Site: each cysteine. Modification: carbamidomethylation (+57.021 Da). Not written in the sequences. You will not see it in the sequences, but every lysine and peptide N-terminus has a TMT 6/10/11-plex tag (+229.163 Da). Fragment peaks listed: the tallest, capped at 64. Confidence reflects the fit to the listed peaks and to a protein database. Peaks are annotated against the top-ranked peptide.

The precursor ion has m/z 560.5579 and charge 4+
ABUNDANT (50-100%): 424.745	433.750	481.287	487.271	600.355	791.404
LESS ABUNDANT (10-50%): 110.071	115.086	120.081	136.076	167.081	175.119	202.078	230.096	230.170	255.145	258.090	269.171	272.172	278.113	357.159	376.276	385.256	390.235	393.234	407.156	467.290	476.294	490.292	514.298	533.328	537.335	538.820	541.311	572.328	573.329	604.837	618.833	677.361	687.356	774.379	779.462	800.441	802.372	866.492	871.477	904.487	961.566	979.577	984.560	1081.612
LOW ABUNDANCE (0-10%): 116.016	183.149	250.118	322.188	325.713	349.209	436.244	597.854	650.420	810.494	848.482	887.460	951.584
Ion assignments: y1 +R = 175.119, y2 +P = 272.172, y3 +L = 385.256, y4 +E = 514.298, y5 +Y = 677.361, y6 +N = 791.404, y7 +I = 904.487, b3 +GIH = 537.335, b3++ = 269.171, b4 +I = 650.420, b4++ = 325.713, b5 +E = 779.462, b5++ = 390.235, b6 +S = 866.492, b6++ = 433.750, b7 +L = 979.577, b7++ = 490.292, b8++ +P = 538.820, b9++ +C = 618.833, y2-NH3 = 255.145, y6-NH3 = 774.379, y7-NH3 = 887.460, b6-H2O = 848.482, b6-H2O++ = 424.745, b7-H2O = 961.566, b7-H2O++ = 481.287, a7 = 951.584, internal PC-CO = 230.096, internal NY-CO = 250.118, internal PC = 258.090, internal NY = 278.113, internal PCV = 357.159, internal NYE = 407.156, imm H = 110.071, imm Y = 136.076, cleaved tag = 230.170
Call: GIHIESLPCVINYELPR - near certain, 99%
Modifications: only the fixed ones | Precursor error: -0.4 ppm | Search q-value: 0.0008

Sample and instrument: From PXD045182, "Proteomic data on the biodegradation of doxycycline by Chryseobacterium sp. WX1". The biological source of the sample is Chryseobacterium sp. P567. The sample: strain: WX1; material: cells; time: 24 h; medium: doxycycline degradation medium. The digestion used trypsin. The fragmentation method was HCD, and the measurements were made on Orbitrap Exploris 480.